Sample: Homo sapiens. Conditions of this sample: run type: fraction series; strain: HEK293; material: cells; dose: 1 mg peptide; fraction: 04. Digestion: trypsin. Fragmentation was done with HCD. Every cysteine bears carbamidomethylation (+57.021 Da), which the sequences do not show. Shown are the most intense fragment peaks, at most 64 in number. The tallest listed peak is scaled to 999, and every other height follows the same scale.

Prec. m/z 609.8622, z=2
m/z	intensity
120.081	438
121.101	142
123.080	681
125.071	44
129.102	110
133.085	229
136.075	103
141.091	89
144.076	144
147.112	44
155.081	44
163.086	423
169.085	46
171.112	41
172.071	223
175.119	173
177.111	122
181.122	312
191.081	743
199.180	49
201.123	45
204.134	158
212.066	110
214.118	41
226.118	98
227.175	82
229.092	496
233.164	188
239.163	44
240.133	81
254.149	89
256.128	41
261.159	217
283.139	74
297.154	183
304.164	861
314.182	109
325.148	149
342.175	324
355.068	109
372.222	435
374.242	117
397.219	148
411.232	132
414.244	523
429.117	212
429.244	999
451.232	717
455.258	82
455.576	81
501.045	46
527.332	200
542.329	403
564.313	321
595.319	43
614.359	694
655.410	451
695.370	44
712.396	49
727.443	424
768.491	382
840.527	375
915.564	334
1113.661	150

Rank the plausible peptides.
(carb)-FLFLLLGPAGK
Estimated confidence: firm, 99%

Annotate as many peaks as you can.
120.081 F immonium
129.102 y1-H2O+
147.112 y1+
155.081 internal-GP
163.086 a1+
171.112 internal-LG
191.081 b1+
199.180 internal-LL-CO
204.134 y2+
226.118 internal-GPA
227.175 internal-LL
233.164 internal-LF-CO
261.159 internal-LF
283.139 internal-GPAG
304.164 b2+
372.222 y4+
374.242 internal-LFL
429.244 y5+
451.232 b3+
542.329 y6+
564.313 b4+
655.410 y7+
768.491 y8+
915.564 y9+

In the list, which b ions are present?
b1, b2, b3 and b4.

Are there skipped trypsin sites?
Count: 0.

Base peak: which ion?
m/z 429.244 is identified as y5+, representing the last 5 residues (GPAGK), charge 1+.